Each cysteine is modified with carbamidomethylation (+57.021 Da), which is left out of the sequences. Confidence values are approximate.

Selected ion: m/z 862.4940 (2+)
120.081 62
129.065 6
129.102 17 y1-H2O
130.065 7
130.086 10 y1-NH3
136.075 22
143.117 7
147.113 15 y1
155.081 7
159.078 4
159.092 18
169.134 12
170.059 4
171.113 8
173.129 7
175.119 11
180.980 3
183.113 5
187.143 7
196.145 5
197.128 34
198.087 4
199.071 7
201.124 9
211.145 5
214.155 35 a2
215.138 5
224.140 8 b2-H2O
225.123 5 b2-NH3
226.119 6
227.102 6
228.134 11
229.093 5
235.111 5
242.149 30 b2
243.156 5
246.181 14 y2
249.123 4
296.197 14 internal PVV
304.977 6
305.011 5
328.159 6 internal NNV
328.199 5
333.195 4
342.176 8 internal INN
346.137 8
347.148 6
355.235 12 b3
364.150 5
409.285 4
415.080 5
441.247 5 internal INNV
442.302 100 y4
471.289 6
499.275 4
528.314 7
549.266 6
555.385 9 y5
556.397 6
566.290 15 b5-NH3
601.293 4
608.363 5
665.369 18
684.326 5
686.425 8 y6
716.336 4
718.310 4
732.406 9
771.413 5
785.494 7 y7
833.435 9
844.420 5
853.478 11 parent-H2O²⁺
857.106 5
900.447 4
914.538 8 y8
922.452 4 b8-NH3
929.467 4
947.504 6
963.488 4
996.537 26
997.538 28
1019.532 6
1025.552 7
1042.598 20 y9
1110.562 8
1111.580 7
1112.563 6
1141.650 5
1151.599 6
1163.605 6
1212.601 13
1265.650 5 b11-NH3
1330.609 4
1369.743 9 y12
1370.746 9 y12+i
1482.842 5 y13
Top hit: QLINNVQEVMIPVVK (confidence 99%)
Mods: none | Monoisotopic mass: 1722.9702 Da | Mass error: +1.9 ppm | Cleavages seen: 10 of 14 | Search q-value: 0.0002 | Residues whose order the peaks leave open: Q1-L2, N4-V6, P12-V13

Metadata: Digestion of the proteins employed trypsin. Fragment spectra were generated by HCD and measured on Q Exactive HF-X.